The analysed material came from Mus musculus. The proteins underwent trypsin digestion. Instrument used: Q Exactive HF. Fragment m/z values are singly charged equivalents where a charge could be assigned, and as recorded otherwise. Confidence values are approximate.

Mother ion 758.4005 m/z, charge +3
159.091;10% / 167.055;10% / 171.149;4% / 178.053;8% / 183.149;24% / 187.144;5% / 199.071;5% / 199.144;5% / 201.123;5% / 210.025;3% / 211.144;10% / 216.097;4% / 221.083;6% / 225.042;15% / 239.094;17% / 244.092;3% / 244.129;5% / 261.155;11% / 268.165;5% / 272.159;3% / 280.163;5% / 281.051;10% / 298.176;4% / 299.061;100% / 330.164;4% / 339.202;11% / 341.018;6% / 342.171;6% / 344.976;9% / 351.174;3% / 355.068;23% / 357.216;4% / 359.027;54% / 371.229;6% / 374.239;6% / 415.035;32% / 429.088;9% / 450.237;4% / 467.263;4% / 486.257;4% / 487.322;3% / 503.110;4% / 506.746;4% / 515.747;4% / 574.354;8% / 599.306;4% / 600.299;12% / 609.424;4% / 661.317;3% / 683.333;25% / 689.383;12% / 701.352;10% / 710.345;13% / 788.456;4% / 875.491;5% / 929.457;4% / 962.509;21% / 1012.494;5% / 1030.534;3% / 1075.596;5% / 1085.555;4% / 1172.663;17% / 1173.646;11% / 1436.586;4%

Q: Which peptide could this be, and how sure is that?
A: PTSSINTIDTAPLSSVDSLINK 99%

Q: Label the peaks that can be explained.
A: 683.333 b7-H2O | 962.509 y9 | 1172.663 y11 | 600.299 b6 | 689.383 y6 | 261.155 y2 | 701.352 b7 | 574.354 y5 | 374.239 y3 | 280.163 internal PLS-H2O | 1075.596 y10 | 1012.494 b10-H2O | 875.491 y8 | 244.129 y2-NH3 | 486.257 b5 | 599.306 internal PLSSVD | 330.164 internal TID | 298.176 internal PLS | 788.456 y7 | 929.457 b9 | 357.216 y3-NH3 | 487.322 y4

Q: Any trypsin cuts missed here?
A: None were missed.

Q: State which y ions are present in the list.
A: y2, y3, y4, y5, y6, y7, y8, y9, y10 and y11.